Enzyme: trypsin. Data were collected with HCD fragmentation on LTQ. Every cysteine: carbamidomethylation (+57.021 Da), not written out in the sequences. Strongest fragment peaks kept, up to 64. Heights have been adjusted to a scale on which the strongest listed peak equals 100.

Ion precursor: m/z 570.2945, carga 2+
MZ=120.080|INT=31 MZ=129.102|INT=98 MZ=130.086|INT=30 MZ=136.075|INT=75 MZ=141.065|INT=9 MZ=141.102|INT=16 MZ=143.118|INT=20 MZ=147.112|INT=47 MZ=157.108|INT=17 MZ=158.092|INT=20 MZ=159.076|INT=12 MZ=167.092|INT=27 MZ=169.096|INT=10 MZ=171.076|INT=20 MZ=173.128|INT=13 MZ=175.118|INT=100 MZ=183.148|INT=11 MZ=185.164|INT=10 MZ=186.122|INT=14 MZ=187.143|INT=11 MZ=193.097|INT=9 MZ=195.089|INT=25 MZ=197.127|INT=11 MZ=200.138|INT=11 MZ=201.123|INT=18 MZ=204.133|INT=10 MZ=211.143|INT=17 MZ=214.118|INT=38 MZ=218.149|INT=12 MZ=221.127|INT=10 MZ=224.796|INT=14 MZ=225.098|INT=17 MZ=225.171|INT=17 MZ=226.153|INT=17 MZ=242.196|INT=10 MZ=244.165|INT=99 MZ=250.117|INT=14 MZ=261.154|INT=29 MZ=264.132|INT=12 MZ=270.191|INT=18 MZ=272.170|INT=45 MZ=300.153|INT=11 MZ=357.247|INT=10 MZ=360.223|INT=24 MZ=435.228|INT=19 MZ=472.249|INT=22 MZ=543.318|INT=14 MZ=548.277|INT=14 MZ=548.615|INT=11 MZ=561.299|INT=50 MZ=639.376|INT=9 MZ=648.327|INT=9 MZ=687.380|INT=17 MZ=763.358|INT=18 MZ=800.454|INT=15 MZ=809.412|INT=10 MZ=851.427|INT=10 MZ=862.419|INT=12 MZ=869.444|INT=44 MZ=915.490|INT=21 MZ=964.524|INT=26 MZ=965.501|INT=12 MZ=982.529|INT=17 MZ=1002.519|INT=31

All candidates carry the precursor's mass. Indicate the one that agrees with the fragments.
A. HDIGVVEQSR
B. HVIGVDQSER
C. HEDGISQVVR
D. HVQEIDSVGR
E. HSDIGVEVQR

Best fit: E
b and y ions that find a matching peak: 2 for A, 2 for B, 2 for C, 2 for D and 6 for E.

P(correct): 99%
Annotation: 157.108 (y1-H2O), 158.092 (y1-NH3), 175.118 (y1), 225.098 (b2), 687.380 (y6), 800.454 (y7), 915.490 (y8), 1002.519 (y9)